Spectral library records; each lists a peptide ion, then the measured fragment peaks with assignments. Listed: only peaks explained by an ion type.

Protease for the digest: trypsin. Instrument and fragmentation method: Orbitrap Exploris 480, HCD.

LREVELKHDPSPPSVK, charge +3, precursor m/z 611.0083
<peaks>
(102.055 0.29) = immonium E
(110.071 0.26) = immonium H
(129.103 0.78) = y1-H2O
(130.087 0.13) = y1-NH3
(147.113 0.25) = y1
(159.113 0.08) = int(SV-CO)
(187.108 0.07) = int(SV)
(246.181 0.06) = y2
(253.093 0.18) = int(HD)
(482.249 0.32) = y9²⁺
(494.292 0.41) = b8-H2O²⁺
(503.296 0.11) = b8²⁺
(527.320 0.26) = y5
(560.810 1.00) = b9²⁺
(602.844 0.05) = y11²⁺
(605.005 0.13) = p-H2O³⁺
(627.349 0.13) = b5
(652.854 0.07) = b11²⁺
(693.395 0.05) = y7-H2O
(711.405 0.76) = y7
(740.434 0.11) = b6
(784.418 0.11) = b14-H2O²⁺
(793.421 0.12) = b14²⁺
(826.431 0.22) = y8
(833.947 0.06) = b15-H2O²⁺
(842.958 0.13) = b15²⁺
(868.529 0.44) = b7
(963.490 0.09) = y9
</peaks>
Conf.: near certain, 99%

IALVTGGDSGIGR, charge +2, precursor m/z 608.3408
<peaks>
(157.134 0.13) = a2
(175.119 0.06) = y1
(185.129 0.44) = b2
(185.164 0.13) = int(LV-CO)
(201.123 0.06) = int(VT)
(213.160 0.07) = int(LV)
(284.197 0.04) = int(ALV)
(298.213 0.40) = b3
(369.287 0.06) = a4
(397.281 0.05) = b4
(410.201 0.05) = y9²⁺
(489.279 0.21) = y5
(604.303 0.05) = y6
(661.326 0.13) = y7
(718.350 0.44) = y8
(819.397 1.00) = y9
(918.466 0.33) = y10
(1031.550 0.12) = y11
(1102.593 0.06) = y12
</peaks>
Conf.: near certain, 99%

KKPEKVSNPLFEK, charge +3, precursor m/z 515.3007
<peaks>
(101.107 0.07) = a1
(102.055 0.32) = immonium E
(120.081 0.16) = immonium F
(129.103 1.00) = b2²⁺
(130.087 0.07) = y1-NH3
(147.113 0.14) = y1
(199.108 0.06) = int(PE-CO)
(227.103 0.10) = int(PE)
(240.171 0.05) = b2-NH3
(257.197 0.07) = b2
(258.145 0.10) = y2-H2O
(276.159 0.04) = y2
(355.199 0.06) = int(KPE)
(423.224 0.05) = y3
(454.266 0.05) = int(PEKV)
(509.625 0.15) = p-NH3³⁺
(531.304 0.06) = y9²⁺
(633.362 0.16) = y5
(635.342 0.05) = y11-H2O²⁺
(644.352 0.48) = y11²⁺
(655.340 0.04) = int(PEKVSN)
(708.396 0.16) = y12²⁺
(834.439 0.15) = y7
(933.504 0.10) = y8
(1061.603 0.05) = y9
</peaks>
Conf.: near certain, 99%